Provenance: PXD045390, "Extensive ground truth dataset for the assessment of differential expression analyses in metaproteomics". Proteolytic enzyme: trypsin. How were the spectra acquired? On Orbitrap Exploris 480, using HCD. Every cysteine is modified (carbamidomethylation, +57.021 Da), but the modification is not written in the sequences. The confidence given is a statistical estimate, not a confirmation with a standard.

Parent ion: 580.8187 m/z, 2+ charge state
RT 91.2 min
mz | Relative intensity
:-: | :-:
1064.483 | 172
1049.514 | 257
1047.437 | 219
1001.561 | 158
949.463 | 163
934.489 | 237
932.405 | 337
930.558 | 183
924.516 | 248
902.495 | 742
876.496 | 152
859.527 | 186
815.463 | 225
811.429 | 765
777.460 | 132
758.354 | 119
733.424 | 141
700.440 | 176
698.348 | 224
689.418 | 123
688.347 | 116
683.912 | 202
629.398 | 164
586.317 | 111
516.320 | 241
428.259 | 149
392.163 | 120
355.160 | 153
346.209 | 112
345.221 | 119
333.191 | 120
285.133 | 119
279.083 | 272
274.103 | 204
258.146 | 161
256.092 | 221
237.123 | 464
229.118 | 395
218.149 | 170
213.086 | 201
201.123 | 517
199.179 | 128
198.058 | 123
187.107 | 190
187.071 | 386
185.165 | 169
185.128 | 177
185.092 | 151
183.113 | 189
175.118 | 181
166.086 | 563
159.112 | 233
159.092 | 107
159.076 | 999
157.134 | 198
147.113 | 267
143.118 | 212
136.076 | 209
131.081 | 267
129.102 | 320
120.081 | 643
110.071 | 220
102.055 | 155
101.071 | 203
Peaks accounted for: 166.086 y1; 237.123 y2; 698.348 b7; 811.429 b8; 924.516 b9; 120.081 immonium F
Candidates, best first:
1. TDKPNAALIAF - 70%
2. something else - 30%
Precursor neutral mass: 1159.623 Da